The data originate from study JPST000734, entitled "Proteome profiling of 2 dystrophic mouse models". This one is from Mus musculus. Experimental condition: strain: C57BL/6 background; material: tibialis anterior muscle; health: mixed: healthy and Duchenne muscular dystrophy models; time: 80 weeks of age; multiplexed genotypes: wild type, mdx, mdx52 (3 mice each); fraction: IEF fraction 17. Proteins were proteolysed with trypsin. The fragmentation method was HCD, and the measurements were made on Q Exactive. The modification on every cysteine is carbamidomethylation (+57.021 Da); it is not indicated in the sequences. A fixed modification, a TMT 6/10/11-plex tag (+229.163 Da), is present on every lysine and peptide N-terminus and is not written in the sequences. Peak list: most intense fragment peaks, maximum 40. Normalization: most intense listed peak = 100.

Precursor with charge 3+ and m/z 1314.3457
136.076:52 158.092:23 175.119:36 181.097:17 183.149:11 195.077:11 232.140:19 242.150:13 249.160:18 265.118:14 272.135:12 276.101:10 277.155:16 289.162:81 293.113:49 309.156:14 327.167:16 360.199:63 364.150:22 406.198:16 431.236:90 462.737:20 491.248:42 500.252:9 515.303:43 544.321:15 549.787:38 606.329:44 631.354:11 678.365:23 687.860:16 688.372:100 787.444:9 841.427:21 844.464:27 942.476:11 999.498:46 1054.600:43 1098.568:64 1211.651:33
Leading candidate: GLDYYTGVIYEAVLLQM(ox)PTQAGEEPLGVGSIAAGGR
Estimated probability: 0.99
Modifications: oxidation on M17
Molecular formula: C173[13C]4H279N42[15N]O56S
Mass error: +0.5 ppm
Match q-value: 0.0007
Protein match: Histidine--tRNA ligase, cytoplasmic (Hars1, Q61035)
Residues: 327-362
Order not shown by the fragments: G1-D3, Y10-E24, P25-L26
Labelled peaks: {"y1": 175.119, "y2": 232.140, "y3": 289.162, "y4": 360.199, "y5": 431.236, "y6": 544.321, "y7": 631.354, "y8": 688.372, "y9": 787.444, "y10": 844.464, "y12": 1054.600, "b3": 515.303, "b4": 678.365, "b5": 841.427, "b6": 942.476, "b7": 999.498, "b8": 1098.568, "b9": 1211.651, "y1-NH3": 158.092, "y3-NH3": 272.135, "internal-LQ": 242.150, "internal-IY-CO": 249.160, "internal-YT": 265.118, "internal-QM(ox)": 276.101, "internal-IY": 277.155, "internal-YE": 293.113, "internal-PTQ-H2O": 309.156, "internal-PTQ": 327.167, "internal-YEA": 364.150, "internal-IYE": 406.198, "Imm-Y": 136.076}